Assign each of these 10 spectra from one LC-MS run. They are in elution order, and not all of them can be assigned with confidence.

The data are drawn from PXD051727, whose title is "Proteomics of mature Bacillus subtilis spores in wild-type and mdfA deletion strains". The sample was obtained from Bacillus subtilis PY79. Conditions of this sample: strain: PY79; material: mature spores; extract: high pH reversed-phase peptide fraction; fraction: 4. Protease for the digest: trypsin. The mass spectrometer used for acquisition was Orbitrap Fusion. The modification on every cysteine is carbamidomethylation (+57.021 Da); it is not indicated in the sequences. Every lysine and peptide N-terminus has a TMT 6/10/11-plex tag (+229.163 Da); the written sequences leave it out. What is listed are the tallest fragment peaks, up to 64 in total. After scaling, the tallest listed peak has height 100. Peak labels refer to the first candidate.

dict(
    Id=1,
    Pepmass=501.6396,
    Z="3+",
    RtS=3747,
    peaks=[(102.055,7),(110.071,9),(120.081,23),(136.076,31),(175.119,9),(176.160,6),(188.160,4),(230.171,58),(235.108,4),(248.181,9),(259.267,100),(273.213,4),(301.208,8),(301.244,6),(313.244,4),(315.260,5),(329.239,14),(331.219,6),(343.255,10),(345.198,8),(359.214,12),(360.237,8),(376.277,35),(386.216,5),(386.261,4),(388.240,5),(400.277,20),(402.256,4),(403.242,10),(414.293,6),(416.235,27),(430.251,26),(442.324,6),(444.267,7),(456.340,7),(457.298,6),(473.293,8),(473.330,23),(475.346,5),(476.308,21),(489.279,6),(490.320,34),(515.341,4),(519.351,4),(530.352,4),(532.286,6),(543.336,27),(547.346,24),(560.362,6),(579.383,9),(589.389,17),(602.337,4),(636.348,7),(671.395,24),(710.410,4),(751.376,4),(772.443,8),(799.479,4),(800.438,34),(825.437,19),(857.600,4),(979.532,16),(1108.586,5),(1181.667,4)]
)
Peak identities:
* 230.171 = intact tag
* 376.277 = y1
* 800.438 = b5
* 490.320 = y2
* 543.336 = b3
* 430.251 = b2
* 671.395 = b4
* 589.389 = y3
* 359.214 = b1
* 772.443 = a5
* 473.293 = y2-NH3
* 102.055 = imm(E)
* 331.219 = a1
* 515.341 = a3
* 402.256 = a2
Rank 1: EALQELVNK selected as M+1 [99%]
Explained intensity: 36%

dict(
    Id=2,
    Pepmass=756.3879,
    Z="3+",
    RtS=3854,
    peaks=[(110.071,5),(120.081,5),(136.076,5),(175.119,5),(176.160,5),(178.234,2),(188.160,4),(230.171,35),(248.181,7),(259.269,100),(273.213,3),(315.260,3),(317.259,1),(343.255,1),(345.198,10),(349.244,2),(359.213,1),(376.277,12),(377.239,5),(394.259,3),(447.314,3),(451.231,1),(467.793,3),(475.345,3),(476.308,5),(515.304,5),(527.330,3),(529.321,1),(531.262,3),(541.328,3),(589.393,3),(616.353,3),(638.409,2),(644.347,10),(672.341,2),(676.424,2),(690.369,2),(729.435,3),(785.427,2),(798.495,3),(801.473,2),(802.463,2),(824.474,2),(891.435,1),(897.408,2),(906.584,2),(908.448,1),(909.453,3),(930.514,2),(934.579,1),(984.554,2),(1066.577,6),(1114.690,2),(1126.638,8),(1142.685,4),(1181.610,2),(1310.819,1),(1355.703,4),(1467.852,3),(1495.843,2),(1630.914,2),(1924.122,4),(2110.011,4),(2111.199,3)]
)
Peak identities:
* 230.171 = intact tag
* 1066.577 = y6
* 175.119 = y1
* 136.076 = imm(Y)
* 377.239 = b1
* 476.308 = b2
* 120.081 = imm(F)
* 589.393 = b3
* 1181.610 = y7
* 349.244 = a1
* 676.424 = b4
* 451.231 = y3
Rank 1: FVLSCSYN[+0.9840]EKEFER [65%]; FVLSCSYNEKEFER selected as M+1 [20%]
Either deamidation, or the instrument picked a heavier isotope.

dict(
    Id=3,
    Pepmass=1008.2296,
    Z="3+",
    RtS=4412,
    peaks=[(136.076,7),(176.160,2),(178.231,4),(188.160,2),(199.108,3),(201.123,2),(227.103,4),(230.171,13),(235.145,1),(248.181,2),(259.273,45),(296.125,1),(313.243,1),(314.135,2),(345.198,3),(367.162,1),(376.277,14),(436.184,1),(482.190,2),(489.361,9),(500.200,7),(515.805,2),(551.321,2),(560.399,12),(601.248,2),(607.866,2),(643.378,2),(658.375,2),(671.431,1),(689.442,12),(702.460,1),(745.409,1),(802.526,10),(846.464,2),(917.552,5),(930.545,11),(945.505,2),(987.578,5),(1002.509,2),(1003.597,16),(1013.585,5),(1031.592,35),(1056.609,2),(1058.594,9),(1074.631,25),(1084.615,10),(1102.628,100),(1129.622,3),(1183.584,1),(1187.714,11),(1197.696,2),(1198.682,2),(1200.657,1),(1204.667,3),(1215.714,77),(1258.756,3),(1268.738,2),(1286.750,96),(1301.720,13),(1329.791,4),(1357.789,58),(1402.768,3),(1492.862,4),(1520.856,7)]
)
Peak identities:
* 1102.628 = b7
* 1286.750 = b9
* 1215.714 = b8
* 1357.789 = b10
* 1031.592 = b6
* 1074.631 = a7
* 1003.597 = a6
* 376.277 = y1
* 230.171 = intact tag
* 1301.720 = y10
* 560.399 = y3
* 689.442 = y4
* 1187.714 = a8
* 930.545 = b5
* 802.526 = y5
* 1084.615 = b7-H2O
* 489.361 = y2
* 1058.594 = y8-NH3
* 1520.856 = b11
* 500.200 = internal PESAD
* 136.076 = imm(Y)
* 1013.585 = b6-H2O
* 917.552 = y6
* 1492.862 = a11
* 1329.791 = a10
* 227.103 = internal PE
* 1258.756 = a9
* 1204.667 = y9
* 345.198 = b1
* 199.108 = internal TP
* 1402.768 = y11
* 314.135 = internal PES
* 1268.738 = b9-H2O
* 1197.696 = b8-H2O
* 1198.682 = b8-NH3
* 201.123 = internal VT
* 671.431 = y4-H2O
* 702.460 = b2
* 296.125 = internal PES-H2O
Rank 1: DKGGNTAIAAYVTPESADIEALK selected as M+1 [99%]
Explained intensity: 87%

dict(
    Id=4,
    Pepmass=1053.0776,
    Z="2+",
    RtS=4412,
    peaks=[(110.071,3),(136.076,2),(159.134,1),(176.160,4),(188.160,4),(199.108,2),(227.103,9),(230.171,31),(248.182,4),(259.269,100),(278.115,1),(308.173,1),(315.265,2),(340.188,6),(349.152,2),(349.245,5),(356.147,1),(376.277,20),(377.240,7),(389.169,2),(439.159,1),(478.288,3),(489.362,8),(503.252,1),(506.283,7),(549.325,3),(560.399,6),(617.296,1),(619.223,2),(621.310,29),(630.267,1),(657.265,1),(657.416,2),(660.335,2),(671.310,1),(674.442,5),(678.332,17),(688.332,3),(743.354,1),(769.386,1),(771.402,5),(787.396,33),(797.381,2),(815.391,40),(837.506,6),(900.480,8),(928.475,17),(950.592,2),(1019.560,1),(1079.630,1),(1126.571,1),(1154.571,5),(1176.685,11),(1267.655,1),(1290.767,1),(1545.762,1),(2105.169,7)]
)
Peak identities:
* 815.391 = b5
* 787.396 = a5
* 230.171 = intact tag
* 621.310 = b3
* 376.277 = y1
* 678.332 = b4
* 928.475 = b6
* 1176.685 = y8
* 227.103 = internal PE
* 489.362 = y2
* 900.480 = a6
* 506.283 = b2
* 377.240 = b1
* 340.188 = internal LPE
* 837.506 = y5
* 560.399 = y3
* 674.442 = y4
* 349.245 = a1
* 1154.571 = b8
* 688.332 = internal PEIYNA
* 110.071 = imm(H)
* 478.288 = a2
* 657.416 = y4-NH3
* 199.108 = internal PE-CO
* 950.592 = y6
* 349.152 = internal YNA
* 797.381 = b5-H2O
* 136.076 = imm(Y)
* 503.252 = internal PEIY
* 439.159 = internal EDGH
* 1126.571 = a8
* 1079.630 = y7
* 278.115 = internal YN
* 617.296 = internal PEIYN
* 1267.655 = b9
* 308.173 = internal GHL
Rank 1: FEDGHLPEIYNAIK selected as M+1 [99%]
Explained intensity: 67%

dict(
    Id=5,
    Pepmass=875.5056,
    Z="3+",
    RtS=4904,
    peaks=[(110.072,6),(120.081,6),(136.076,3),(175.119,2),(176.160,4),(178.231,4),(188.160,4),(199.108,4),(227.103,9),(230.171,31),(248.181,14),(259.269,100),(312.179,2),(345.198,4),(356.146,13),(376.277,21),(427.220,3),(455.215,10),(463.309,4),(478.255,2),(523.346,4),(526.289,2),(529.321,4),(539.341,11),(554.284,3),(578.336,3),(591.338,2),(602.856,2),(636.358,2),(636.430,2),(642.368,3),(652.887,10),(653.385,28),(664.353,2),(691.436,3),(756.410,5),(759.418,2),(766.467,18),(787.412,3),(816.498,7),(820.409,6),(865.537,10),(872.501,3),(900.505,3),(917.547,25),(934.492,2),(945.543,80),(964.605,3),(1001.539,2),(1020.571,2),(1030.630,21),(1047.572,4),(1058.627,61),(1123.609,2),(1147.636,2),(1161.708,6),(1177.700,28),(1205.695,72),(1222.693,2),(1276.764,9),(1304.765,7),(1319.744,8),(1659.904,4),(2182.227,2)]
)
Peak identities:
* 945.543 = b4
* 1205.695 = b6
* 1058.627 = b5
* 230.171 = intact tag
* 653.385 = y3
* 1177.700 = a6
* 917.547 = a4
* 1030.630 = a5
* 376.277 = y1
* 766.467 = y4
* 356.146 = internal PEE
* 539.341 = y2
* 652.887 = b7²⁺
* 865.537 = y5
* 455.215 = internal VPEE
* 1276.764 = a7
* 227.103 = internal PE
* 1319.744 = y9
* 816.498 = b3
* 1304.765 = b7
* 120.081 = imm(F)
* 199.108 = internal PE-CO
* 345.198 = b1
* 1659.904 = b10
* 136.076 = imm(Y)
* 554.284 = internal PEEVV
* 964.605 = y6
* 636.358 = y3-NH3
* 1222.693 = y8
Rank 1: DKNEIFVPEEVVINYK selected as M+1 [99%]
Explained intensity: 70%

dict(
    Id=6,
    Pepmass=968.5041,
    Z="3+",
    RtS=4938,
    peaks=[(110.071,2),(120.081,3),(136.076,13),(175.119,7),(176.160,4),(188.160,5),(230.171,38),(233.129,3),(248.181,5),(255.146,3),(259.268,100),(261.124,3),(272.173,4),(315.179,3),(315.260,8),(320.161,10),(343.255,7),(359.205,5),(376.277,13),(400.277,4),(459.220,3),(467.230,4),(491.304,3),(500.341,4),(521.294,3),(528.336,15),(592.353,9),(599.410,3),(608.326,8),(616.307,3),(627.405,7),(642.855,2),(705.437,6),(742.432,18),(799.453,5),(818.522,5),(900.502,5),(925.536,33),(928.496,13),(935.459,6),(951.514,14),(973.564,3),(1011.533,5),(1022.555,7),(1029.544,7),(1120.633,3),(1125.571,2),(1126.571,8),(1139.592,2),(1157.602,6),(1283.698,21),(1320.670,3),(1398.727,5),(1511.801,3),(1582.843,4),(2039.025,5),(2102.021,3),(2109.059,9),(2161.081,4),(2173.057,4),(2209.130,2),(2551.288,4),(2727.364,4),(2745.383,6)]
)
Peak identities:
* 230.171 = intact tag
* 1283.698 = y8
* 742.432 = b5
* 528.336 = b3
* 928.496 = b7
* 136.076 = imm(Y)
* 315.260 = a1
* 175.119 = y1
* 627.405 = b4
* 1029.544 = b8
* 343.255 = b1
* 1157.602 = b9
* 359.205 = y3
* 799.453 = b6
* 900.502 = a7
* 1398.727 = y9
* 1011.533 = b8-H2O
* 400.277 = b2
* 1582.843 = y11
* 2161.081 = y16
* 500.341 = a3
* 272.173 = y2
* 255.146 = y2-NH3
* 1511.801 = y10
* 120.081 = imm(F)
* 599.410 = a4
* 973.564 = y6
* 1120.633 = y7
* 1320.670 = b10
* 616.307 = y5
* 1139.592 = b9-H2O
Rank 1: LGQVN[+0.9840]GETQYALDYFKQESPR selected as M+1 [90%]
Explained intensity: 44%

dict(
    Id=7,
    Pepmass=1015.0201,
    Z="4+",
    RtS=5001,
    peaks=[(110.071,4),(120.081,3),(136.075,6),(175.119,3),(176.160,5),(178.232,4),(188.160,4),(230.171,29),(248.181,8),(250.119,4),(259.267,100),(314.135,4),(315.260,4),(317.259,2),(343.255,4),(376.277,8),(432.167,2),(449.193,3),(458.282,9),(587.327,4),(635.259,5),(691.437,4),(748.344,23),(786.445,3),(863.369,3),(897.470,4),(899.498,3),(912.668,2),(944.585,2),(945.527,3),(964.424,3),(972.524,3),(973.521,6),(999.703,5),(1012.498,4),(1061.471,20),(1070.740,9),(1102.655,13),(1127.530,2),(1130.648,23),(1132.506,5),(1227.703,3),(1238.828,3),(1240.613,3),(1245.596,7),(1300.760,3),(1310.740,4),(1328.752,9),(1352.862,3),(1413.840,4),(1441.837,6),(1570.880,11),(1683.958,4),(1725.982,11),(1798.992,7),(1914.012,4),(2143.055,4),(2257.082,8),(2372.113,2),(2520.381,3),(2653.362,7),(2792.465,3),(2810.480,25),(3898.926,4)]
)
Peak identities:
* 230.171 = intact tag
* 2810.480 = b19
* 1130.648 = b6
* 748.344 = y6
* 1061.471 = y9
* 1102.655 = a6
* 1570.880 = b10
* 1328.752 = b8
* 458.282 = b2
* 2257.082 = y18
* 1798.992 = b12
* 1245.596 = y11
* 136.075 = imm(Y)
* 1441.837 = b9
* 1132.506 = y10
* 635.259 = y5
* 587.327 = b3
* 1310.740 = b8-H2O
* 315.260 = a1
* 1914.012 = b13
* 1413.840 = a9
* 343.255 = b1
* 314.135 = internal PTD
* 1683.958 = b11
* 175.119 = y1
* 449.193 = y3
* 964.424 = y8
* 2792.465 = b19-H2O
* 1227.703 = b7
* 863.369 = y7
* 120.081 = imm(F)
* 1300.760 = a8
* 944.585 = b4
* 2372.113 = y19
* 432.167 = y3-NH3
Rank 1: LDEKGEPTLELN[+0.9840]DKGGYFDLAPTDLGENCR selected as M+2 [90%]
Explained intensity: 54%

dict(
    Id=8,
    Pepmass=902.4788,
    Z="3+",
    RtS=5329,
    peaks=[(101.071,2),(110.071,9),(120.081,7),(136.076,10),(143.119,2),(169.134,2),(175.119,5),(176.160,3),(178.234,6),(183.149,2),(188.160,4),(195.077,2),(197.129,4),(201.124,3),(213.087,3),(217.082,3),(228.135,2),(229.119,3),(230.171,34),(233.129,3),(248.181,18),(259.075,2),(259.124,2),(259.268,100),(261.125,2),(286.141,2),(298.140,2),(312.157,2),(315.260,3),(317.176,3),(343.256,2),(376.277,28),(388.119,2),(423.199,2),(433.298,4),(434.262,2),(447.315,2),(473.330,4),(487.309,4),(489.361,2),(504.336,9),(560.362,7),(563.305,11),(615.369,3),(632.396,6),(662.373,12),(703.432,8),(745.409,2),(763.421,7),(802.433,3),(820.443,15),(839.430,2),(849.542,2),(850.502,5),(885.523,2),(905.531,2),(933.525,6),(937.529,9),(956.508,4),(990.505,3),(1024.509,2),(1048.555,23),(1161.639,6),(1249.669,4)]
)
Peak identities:
* 230.171 = intact tag
* 376.277 = y1
* 1048.555 = b8
* 820.443 = b6
* 662.373 = b4
* 563.305 = b3
* 504.336 = y2
* 937.529 = y6
* 703.432 = y4
* 763.421 = b5
* 120.081 = imm(F)
* 632.396 = y3
* 1161.639 = b9
* 933.525 = b7
* 850.502 = y5
* 487.309 = y2-NH3
* 802.433 = b6-H2O
* 615.369 = y3-NH3
* 286.141 = internal GID
* 905.531 = a7
* 745.409 = b5-H2O
* 434.262 = b2
* 101.071 = imm(Q)
Rank 1: GFEVTGIDLSEEM[+15.9949]LSFAQQK selected as M+2 [90%]
Explained intensity: 46%

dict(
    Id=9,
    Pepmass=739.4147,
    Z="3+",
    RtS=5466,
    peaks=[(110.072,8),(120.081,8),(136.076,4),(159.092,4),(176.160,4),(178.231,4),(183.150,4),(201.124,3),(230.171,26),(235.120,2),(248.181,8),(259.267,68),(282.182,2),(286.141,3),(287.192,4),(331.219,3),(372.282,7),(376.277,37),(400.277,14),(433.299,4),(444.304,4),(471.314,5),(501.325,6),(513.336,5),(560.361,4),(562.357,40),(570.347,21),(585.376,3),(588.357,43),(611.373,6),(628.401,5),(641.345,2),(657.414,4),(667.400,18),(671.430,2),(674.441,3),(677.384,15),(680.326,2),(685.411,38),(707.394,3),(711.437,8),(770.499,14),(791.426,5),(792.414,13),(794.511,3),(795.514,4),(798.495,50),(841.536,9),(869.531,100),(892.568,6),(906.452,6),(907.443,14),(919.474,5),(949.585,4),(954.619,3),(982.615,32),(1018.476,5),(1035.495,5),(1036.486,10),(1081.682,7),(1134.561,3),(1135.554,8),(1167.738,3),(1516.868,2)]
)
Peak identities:
* 869.531 = b7
* 798.495 = b6
* 588.357 = b4
* 562.357 = y2
* 685.411 = b5
* 376.277 = y1
* 982.615 = b8
* 230.171 = intact tag
* 570.347 = b4-H2O
* 667.400 = b5-H2O
* 677.384 = y3
* 770.499 = a6
* 907.443 = y5
* 792.414 = y4
* 1036.486 = y6
* 841.536 = a7
* 1135.554 = y7
* 1081.682 = b9
* 501.325 = b3
* 1018.476 = y6-H2O
* 657.414 = a5
* 444.304 = b2
* 159.092 = imm(W)
* 560.361 = a4
* 331.219 = b1
* 954.619 = a8
* 282.182 = internal PIA
Rank 1: TLGSPIALVVEN[+0.9840]N[+0.9840]DWK [95%]
Error: +3.6 ppm
Explained intensity: 69%

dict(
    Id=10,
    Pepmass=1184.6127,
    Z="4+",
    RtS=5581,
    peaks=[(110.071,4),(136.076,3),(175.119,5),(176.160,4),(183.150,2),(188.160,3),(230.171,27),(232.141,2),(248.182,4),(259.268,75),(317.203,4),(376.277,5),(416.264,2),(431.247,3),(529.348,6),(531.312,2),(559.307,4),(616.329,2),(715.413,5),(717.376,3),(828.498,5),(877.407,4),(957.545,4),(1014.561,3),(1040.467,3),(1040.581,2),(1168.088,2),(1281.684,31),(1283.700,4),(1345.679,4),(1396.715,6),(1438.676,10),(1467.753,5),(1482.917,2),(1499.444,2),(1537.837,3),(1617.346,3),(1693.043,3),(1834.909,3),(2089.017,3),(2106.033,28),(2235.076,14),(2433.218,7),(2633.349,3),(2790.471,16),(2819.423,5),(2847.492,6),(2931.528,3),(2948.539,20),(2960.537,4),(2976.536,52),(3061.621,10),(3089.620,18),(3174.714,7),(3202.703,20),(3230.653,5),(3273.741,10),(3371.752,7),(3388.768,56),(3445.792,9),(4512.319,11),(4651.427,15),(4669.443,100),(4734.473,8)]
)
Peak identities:
* 3388.768 = b27
* 2976.536 = b23
* 1281.684 = y13-CH4SO
* 2106.033 = b17
* 230.171 = intact tag
* 2948.539 = a23
* 3202.703 = b25
* 3089.620 = b24
* 2790.471 = b21
* 2235.076 = b18
* 3061.621 = a24
* 3273.741 = b26
* 1438.676 = b10
* 3445.792 = b28
* 2433.218 = b20
* 3371.752 = b27-NH3
* 3174.714 = a25
* 1396.715 = y14-CH4SO
* 529.348 = y5
* 2847.492 = b22
* 715.413 = y7
* 175.119 = y1
* 1467.753 = y15-CH4SO
* 828.498 = y8
* 877.407 = b6
* 957.545 = y9
* 317.203 = b1
* 559.307 = b3
* 1345.679 = y13
* 1040.467 = b7
* 717.376 = b5
* 2089.017 = b17-NH3
* 431.247 = b2
* 136.076 = imm(Y)
* 1834.909 = b14
* 1040.581 = y10-CH4SO
* 531.312 = a3
* 416.264 = y4
* 616.329 = b4
* 232.141 = y2
Rank 1: SNQGTCYNQRPIVSVGDEVVKGEILADGPSM[+15.9949]ELGELALGR selected as M+2 [99%]
Explained intensity: 61%